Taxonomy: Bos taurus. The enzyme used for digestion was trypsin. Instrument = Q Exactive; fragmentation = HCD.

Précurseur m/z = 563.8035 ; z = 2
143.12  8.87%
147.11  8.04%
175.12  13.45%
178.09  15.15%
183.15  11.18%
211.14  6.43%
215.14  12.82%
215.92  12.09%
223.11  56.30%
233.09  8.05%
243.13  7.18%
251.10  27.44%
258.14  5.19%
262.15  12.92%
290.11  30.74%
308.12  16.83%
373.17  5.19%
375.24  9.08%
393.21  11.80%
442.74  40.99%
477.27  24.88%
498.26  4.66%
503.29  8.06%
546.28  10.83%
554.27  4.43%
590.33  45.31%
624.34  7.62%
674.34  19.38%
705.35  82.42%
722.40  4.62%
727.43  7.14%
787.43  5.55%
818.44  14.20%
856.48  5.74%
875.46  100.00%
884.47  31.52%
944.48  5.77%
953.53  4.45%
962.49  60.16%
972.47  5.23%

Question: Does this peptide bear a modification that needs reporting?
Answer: No modifications to list.

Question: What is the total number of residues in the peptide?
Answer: 9 residues.

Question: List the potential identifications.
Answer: LEPLQAYHR
Confidence in the match: 0.99

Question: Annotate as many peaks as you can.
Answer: 442.74 = y7^2; 884.47 = y7; 674.34 = y5; 175.12 = y1; 215.14 = a2; 546.28 = y4; 243.13 = b2; 498.26 = y8-H2O^2
Likely co-fragmented peptide: YSGLDSQLSR (2+, m/z 563.28): 251.10 = b2; 262.15 = y2; 308.12 = b3; 375.24 = y3; 503.29 = y4; 590.33 = y5; 705.35 = y6; 818.44 = y7; 875.46 = y8; 962.49 = y9